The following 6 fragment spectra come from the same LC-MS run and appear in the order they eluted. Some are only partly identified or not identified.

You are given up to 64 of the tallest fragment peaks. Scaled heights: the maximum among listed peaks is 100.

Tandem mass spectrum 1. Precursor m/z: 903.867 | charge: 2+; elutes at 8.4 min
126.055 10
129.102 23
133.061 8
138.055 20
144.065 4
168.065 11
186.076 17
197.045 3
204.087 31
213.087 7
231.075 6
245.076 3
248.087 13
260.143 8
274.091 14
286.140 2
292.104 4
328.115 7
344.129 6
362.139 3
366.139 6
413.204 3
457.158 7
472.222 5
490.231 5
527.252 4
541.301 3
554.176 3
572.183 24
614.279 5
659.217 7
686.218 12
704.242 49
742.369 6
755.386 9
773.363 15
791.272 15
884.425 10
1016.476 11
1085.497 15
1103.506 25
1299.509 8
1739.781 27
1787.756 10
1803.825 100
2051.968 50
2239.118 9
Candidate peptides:
1) ETMKPSVENSPDDEDN, probability 90%
Explained intensity: 38%
Peaks accounted for:
126.055 10 ?
129.102 23 ?
133.061 8 y1
138.055 20 ?
144.065 4 ?
168.065 11 ?
186.076 17 ?
197.045 3 ?
204.087 31 ?
213.087 7 b2-H2O
231.075 6 ?
245.076 3 ?
248.087 13 y2
260.143 8 ?
274.091 14 ?
286.140 2 ?
292.104 4 ?
328.115 7 internal PDD
344.129 6 b3-H2O
362.139 3 b3
366.139 6 ?
413.204 3 internal PSVE
457.158 7 internal PDDE
472.222 5 b4-H2O
490.231 5 b4
527.252 4 ?
541.301 3 ?
554.176 3 ?
572.183 24 internal PDDED
614.279 5 internal PSVENS
659.217 7 ?
686.218 12 y6-H2O
704.242 49 y6
742.369 6 ?
755.386 9 b7-H2O
773.363 15 ?
791.272 15 y7
884.425 10 b8-H2O
1016.476 11 b9
1085.497 15 b10-H2O
1103.506 25 b10
1299.509 8 y12-H2O
1739.781 27 ?
1787.756 10 ?
1803.825 100 ?
2051.968 50 ?
2239.118 9 ?

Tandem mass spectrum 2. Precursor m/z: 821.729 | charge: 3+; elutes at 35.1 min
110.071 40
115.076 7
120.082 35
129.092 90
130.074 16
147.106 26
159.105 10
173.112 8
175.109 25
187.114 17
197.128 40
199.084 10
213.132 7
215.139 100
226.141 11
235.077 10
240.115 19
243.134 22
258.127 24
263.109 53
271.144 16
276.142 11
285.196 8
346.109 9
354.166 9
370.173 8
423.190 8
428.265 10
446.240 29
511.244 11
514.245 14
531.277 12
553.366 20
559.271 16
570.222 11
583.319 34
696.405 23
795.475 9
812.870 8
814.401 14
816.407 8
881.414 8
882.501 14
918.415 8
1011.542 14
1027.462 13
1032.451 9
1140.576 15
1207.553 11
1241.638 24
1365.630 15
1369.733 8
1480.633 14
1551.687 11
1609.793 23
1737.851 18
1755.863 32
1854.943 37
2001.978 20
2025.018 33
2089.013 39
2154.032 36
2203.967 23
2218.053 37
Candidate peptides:
1) EIESM[+15.9949]VEQEKTEESVIHAVEK with an M+3 precursor, probability 65%
2) EIESM[+15.9949]VEQ[+0.9840]EKTEESVIHAVEK with an M+2 precursor, probability 35%
Peaks accounted for for the first candidate:
110.071 40 immonium H
115.076 7 ?
120.082 35 ?
129.092 90 ?
130.074 16 ?
147.106 26 ?
159.105 10 ?
173.112 8 ?
175.109 25 ?
187.114 17 ?
197.128 40 ?
199.084 10 ?
213.132 7 ?
215.139 100 a2
226.141 11 ?
235.077 10 ?
240.115 19 ?
243.134 22 b2
258.127 24 ?
263.109 53 ?
271.144 16 ?
276.142 11 ?
285.196 8 ?
346.109 9 ?
354.166 9 b3-H2O
370.173 8 ?
423.190 8 ?
428.265 10 ?
446.240 29 ?
511.244 11 ?
514.245 14 ?
531.277 12 ?
553.366 20 ?
559.271 16 ?
570.222 11 ?
583.319 34 y5
696.405 23 y6
795.475 9 y7
812.870 8 ?
814.401 14 ?
816.407 8 ?
881.414 8 ?
882.501 14 y8
918.415 8 ?
1011.542 14 y9
1027.462 13 b9-CH4SO
1032.451 9 ?
1140.576 15 y10
1207.553 11 ?
1241.638 24 y11
1365.630 15 ?
1369.733 8 y12
1480.633 14 ?
1551.687 11 ?
1609.793 23 y14-NH3
1737.851 18 y15-H2O
1755.863 32 y15
1854.943 37 y16
2001.978 20 y17
2025.018 33 y18-CH4SO
2089.013 39 y18
2154.032 36 ?
2203.967 23 ?
2218.053 37 y19

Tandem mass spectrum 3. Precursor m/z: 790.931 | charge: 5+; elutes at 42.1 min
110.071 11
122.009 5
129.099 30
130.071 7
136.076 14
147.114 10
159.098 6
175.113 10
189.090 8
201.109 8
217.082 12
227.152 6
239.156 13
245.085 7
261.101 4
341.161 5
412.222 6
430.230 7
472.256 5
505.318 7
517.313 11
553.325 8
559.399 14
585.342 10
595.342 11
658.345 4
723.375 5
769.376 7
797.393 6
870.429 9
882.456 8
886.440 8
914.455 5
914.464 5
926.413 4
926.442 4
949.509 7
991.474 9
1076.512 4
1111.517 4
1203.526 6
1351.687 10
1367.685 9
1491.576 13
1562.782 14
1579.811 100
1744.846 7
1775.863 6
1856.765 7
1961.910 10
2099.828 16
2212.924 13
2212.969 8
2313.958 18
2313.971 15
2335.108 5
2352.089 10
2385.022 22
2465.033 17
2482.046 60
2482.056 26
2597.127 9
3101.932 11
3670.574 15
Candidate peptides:
1) LTNTIDETC[+45.9877]SETDPATINEHIDHC[+47.9847]C[+45.9877]KESYSERR, probability 40%
Peaks accounted for:
110.071 11 immonium H
122.009 5 ?
129.099 30 ?
130.071 7 ?
136.076 14 immonium Y
147.114 10 ?
159.098 6 ?
175.113 10 ?
189.090 8 ?
201.109 8 ?
217.082 12 ?
227.152 6 ?
239.156 13 ?
245.085 7 ?
261.101 4 ?
341.161 5 ?
412.222 6 b4-H2O
430.230 7 b4
472.256 5 ?
505.318 7 ?
517.313 11 ?
553.325 8 ?
559.399 14 ?
585.342 10 ?
595.342 11 ?
658.345 4 b6
723.375 5 ?
769.376 7 b7-H2O
797.393 6 y6
870.429 9 b8-H2O
882.456 8 ?
886.440 8 ?
914.455 5 ?
914.464 5 ?
926.413 4 ?
926.442 4 y7
949.509 7 ?
991.474 9 ?
1076.512 4 ?
1111.517 4 ?
1203.526 6 y9
1351.687 10 ?
1367.685 9 ?
1491.576 13 y11
1562.782 14 ?
1579.811 100 ?
1744.846 7 ?
1775.863 6 ?
1856.765 7 y14
1961.910 10 ?
2099.828 16 y16
2212.924 13 y17
2212.969 8 ?
2313.958 18 y18
2313.971 15 ?
2335.108 5 ?
2352.089 10 ?
2385.022 22 y19
2465.033 17 y20-NH3
2482.046 60 ?
2482.056 26 y20
2597.127 9 b23
3101.932 11 ?
3670.574 15 ?

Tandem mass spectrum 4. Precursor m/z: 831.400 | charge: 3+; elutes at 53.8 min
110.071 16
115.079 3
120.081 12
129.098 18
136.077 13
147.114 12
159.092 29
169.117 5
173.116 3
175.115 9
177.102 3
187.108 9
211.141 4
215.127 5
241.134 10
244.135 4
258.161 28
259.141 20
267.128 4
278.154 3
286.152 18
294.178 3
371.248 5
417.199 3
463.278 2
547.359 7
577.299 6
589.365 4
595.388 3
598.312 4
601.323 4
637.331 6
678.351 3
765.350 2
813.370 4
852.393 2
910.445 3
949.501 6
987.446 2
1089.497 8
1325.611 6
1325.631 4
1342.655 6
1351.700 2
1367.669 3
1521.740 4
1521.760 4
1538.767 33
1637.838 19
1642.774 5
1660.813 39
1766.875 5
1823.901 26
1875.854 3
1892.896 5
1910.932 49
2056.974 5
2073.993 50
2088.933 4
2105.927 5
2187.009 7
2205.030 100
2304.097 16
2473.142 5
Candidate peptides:
1) WVMYSGEVPVPRPGAC[+45.9877]INNQAR with an M+2 precursor, probability 90%
Explained intensity: 60%
Peaks accounted for:
110.071 16 ?
115.079 3 ?
120.081 12 ?
129.098 18 ?
136.077 13 immonium Y
147.114 12 ?
159.092 29 immonium W
169.117 5 ?
173.116 3 ?
175.115 9 ?
177.102 3 ?
187.108 9 ?
211.141 4 ?
215.127 5 ?
241.134 10 ?
244.135 4 ?
258.161 28 a2
259.141 20 ?
267.128 4 ?
278.154 3 ?
286.152 18 b2
294.178 3 ?
371.248 5 ?
417.199 3 b3
463.278 2 ?
547.359 7 ?
577.299 6 ?
589.365 4 ?
595.388 3 ?
598.312 4 ?
601.323 4 ?
637.331 6 ?
678.351 3 ?
765.350 2 ?
813.370 4 ?
852.393 2 ?
910.445 3 ?
949.501 6 ?
987.446 2 ?
1089.497 8 y10
1325.611 6 y12-NH3
1325.631 4 ?
1342.655 6 y12
1351.700 2 ?
1367.669 3 ?
1521.740 4 y14-NH3
1521.760 4 ?
1538.767 33 y14
1637.838 19 y15
1642.774 5 ?
1660.813 39 ?
1766.875 5 y16
1823.901 26 y17
1875.854 3 ?
1892.896 5 ?
1910.932 49 y18
2056.974 5 y19-NH3
2073.993 50 y19
2088.933 4 ?
2105.927 5 ?
2187.009 7 y20-H2O
2205.030 100 y20
2304.097 16 y21
2473.142 5 ?

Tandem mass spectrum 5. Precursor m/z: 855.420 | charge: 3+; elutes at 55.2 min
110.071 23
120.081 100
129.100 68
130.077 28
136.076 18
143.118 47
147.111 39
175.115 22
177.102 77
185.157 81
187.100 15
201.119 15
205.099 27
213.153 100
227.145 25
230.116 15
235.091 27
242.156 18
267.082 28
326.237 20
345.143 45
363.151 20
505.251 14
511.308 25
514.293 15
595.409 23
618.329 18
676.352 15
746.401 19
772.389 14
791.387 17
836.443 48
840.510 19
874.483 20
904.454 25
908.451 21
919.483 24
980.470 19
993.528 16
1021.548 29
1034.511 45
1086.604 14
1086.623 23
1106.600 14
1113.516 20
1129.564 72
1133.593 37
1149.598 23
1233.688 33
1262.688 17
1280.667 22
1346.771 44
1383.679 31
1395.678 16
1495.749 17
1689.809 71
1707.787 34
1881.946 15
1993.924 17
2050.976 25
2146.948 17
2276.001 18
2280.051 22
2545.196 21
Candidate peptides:
1) GILNN[+0.9840]GHSFQVDFVDSDDRSVLK with an M+1 precursor, probability 70%
2) GILN[+0.9840]NGHSFQVDFVDSDDRSVLK with an M+1 precursor, probability 10%
Peaks accounted for for the first candidate:
110.071 23 immonium H
120.081 100 immonium F
129.100 68 ?
130.077 28 ?
136.076 18 ?
143.118 47 a2
147.111 39 y1
175.115 22 ?
177.102 77 ?
185.157 81 ?
187.100 15 ?
201.119 15 ?
205.099 27 ?
213.153 100 ?
227.145 25 ?
230.116 15 ?
235.091 27 ?
242.156 18 ?
267.082 28 ?
326.237 20 ?
345.143 45 ?
363.151 20 ?
505.251 14 ?
511.308 25 ?
514.293 15 ?
595.409 23 ?
618.329 18 ?
676.352 15 ?
746.401 19 ?
772.389 14 ?
791.387 17 ?
836.443 48 ?
840.510 19 ?
874.483 20 ?
904.454 25 ?
908.451 21 ?
919.483 24 y8
980.470 19 ?
993.528 16 ?
1021.548 29 ?
1034.511 45 y9
1086.604 14 ?
1086.623 23 ?
1106.600 14 ?
1113.516 20 ?
1129.564 72 ?
1133.593 37 y10
1149.598 23 ?
1233.688 33 ?
1262.688 17 ?
1280.667 22 y11
1346.771 44 ?
1383.679 31 ?
1395.678 16 y12
1495.749 17 ?
1689.809 71 ?
1707.787 34 ?
1881.946 15 ?
1993.924 17 y17
2050.976 25 y18
2146.948 17 ?
2276.001 18 ?
2280.051 22 y20
2545.196 21 ?

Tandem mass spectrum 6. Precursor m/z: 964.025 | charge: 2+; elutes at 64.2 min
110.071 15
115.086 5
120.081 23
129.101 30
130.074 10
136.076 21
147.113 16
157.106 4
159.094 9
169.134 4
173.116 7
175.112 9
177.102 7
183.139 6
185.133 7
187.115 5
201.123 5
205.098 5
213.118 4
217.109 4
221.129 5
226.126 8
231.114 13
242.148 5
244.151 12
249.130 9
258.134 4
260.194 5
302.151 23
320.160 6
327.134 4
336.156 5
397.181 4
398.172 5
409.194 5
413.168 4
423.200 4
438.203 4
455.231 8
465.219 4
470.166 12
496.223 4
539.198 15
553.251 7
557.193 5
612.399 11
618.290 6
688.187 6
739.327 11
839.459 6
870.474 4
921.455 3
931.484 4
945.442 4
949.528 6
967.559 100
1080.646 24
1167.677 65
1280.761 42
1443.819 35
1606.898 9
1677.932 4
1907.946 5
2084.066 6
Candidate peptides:
1) FTAYYLSLPEELRVPK with an M+1 precursor, probability 99%
Explained intensity: 61%
Peaks accounted for:
110.071 15 ?
115.086 5 ?
120.081 23 immonium F
129.101 30 y1-H2O
130.074 10 ?
136.076 21 immonium Y
147.113 16 y1
157.106 4 ?
159.094 9 ?
169.134 4 ?
173.116 7 ?
175.112 9 ?
177.102 7 ?
183.139 6 ?
185.133 7 ?
187.115 5 ?
201.123 5 internal LS
205.098 5 ?
213.118 4 ?
217.109 4 ?
221.129 5 a2
226.126 8 ?
231.114 13 b2-H2O
242.148 5 ?
244.151 12 ?
249.130 9 ?
258.134 4 ?
260.194 5 ?
302.151 23 b3-H2O
320.160 6 b3
327.134 4 internal YY
336.156 5 internal TAY
397.181 4 ?
398.172 5 internal AYY
409.194 5 ?
413.168 4 ?
423.200 4 ?
438.203 4 ?
455.231 8 ?
465.219 4 b4-H2O
470.166 12 ?
496.223 4 ?
539.198 15 ?
553.251 7 ?
557.193 5 ?
612.399 11 ?
618.290 6 ?
688.187 6 ?
739.327 11 ?
839.459 6 y14(2+)
870.474 4 ?
921.455 3 ?
931.484 4 ?
945.442 4 ?
949.528 6 ?
967.559 100 y8
1080.646 24 y9
1167.677 65 y10
1280.761 42 y11
1443.819 35 y12
1606.898 9 y13
1677.932 4 y14
1907.946 5 ?
2084.066 6 ?

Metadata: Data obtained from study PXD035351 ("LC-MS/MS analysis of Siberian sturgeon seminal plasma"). The sample was sourced from Acipenser baerii. Proteomic characterisation of seminal plasma from mature male Siberian sturgeon after hormone-induced spermiation, combining gel-free LC-MS/MS with 2DE and blue native/SDS-PAGE. There are no experimental groups; six males were sampled and each sample was acquired over several MS1 scan ranges. Seminal plasma by double centrifugation, 3 kDa concentration; TCEP reduction, MMTS alkylation, trypsin digestion, HLB desalting; Evosep One with C18 column, Orbitrap Exploris 480 DDA HCD, four MS1 ranges (350-600, 600-800, 800-1400, 350-1400 m/z). Conditions of this sample: material: seminal plasma; treatment: LH-RH injection. Enzymatic digestion was performed using trypsin. Instrument: Orbitrap Exploris 480.